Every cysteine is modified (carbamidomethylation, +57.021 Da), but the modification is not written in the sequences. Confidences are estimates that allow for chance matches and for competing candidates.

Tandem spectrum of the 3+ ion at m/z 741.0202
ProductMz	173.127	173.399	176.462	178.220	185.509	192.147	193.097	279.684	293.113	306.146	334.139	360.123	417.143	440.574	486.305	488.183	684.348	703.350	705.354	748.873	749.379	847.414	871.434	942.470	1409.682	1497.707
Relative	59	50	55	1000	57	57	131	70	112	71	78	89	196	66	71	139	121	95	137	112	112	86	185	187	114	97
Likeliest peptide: [Acetyl]-AGYEYVSPEQLAGFDK[GG]YK
Estimated probability: 80%
Lower-ranked matches: [Acetyl]-AGYEYVSPEQLAGFDKYK[GG] (10%)
The site of the modification is ambiguous.
From protein: Ethanolaminephosphotransferase 1 (SELENOI, Q9C0D9)
Protein's organism: Homo sapiens
Fragment annotation, taking the likeliest candidate: {"a(3)": 306.146, "b(3)": 334.139, "y(11)²⁺": 705.354, "y(12)²⁺": 748.873, "y(12)²⁺ isotope": 749.379, "y(6)": 871.434, "y(7)": 942.470, "y(11)": 1409.682}

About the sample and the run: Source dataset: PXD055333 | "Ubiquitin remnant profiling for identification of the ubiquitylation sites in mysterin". The sample derives from Homo sapiens. Experimental condition: strain: HEK293T; material: cells; genotype: mysterin ATPase mutant (K2426A/K2775A) overexpression; extract: K-ε-GG ubiquitin remnant peptide enrichment. The digestion used trypsin. How were the spectra acquired? On Orbitrap Fusion Lumos, using HCD.